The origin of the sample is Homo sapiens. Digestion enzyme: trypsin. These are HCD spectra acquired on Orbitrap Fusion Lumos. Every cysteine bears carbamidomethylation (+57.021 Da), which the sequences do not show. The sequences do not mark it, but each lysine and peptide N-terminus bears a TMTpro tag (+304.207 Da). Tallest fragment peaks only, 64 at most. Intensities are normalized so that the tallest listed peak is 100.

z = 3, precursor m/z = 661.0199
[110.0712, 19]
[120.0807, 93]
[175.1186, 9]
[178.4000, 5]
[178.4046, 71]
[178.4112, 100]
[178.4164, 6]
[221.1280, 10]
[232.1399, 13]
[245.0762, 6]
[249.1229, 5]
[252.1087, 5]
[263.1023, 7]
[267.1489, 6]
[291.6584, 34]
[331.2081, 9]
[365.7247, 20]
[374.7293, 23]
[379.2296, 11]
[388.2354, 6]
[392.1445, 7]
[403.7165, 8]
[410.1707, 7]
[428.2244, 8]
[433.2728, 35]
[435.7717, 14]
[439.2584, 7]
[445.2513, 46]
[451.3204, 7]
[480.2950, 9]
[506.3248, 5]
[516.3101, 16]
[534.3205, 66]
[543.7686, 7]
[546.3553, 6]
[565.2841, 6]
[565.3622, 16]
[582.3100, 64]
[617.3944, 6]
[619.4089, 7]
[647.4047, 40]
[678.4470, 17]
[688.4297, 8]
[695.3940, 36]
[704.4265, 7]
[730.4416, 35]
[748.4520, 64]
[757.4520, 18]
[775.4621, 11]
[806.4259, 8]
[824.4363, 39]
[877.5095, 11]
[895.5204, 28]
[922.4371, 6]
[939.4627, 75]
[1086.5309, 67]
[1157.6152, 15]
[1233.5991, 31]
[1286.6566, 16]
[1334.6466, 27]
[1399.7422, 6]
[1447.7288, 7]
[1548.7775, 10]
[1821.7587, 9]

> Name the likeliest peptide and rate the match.
QTLTFFDELHNVGR
Reliability: 0.99

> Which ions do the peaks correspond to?
175.1186 [y(1) +R], 232.1399 [y(2) +G], 331.2081 [y(3) +V], 445.2513 [y(4) +N], 582.3100 [y(5) +H], 291.6584 [y(5) 2+], 695.3940 [y(6) +L], 824.4363 [y(7) +E], 939.4627 [y(8) +D], 1086.5309 [y(9) +F], 543.7686 [y(9) 2+], 1233.5991 [y(10) +F], 1334.6466 [y(11) +T], 1447.7288 [y(12) +L], 1548.7775 [y(13) +T], 433.2728 [b(1) +Q], 534.3205 [b(2) +T], 647.4047 [b(3) +L], 748.4520 [b(4) +T], 895.5204 [b(5) +F], 1157.6152 [b(7) +FD], 1286.6566 [b(8) +E], 1399.7422 [b(9) +L], 428.2244 [y(4)-NH3], 565.2841 [y(5)-NH3], 806.4259 [y(7)-H2O], 403.7165 [y(7)-H2O 2+], 922.4371 [y(8)-NH3], 516.3101 [b(2)-H2O], 730.4416 [b(4)-H2O], 877.5095 [b(5)-H2O], 506.3248 [a(2)], 619.4089 [a(3)], 221.1280 [internal-TF-CO], 245.0762 [internal-DE], 249.1229 [internal-TF], 252.1087 [internal-HN], 263.1023 [internal-FD], 392.1445 [internal-FDE], 410.1707 [internal-FFD], 110.0712 [H immonium], 120.0807 [F immonium]

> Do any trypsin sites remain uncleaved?
No missed cleavages.

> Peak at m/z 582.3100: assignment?
The signal at m/z 582.3100 corresponds to y(5), namely the last 5 residues (HNVGR), charge 1+.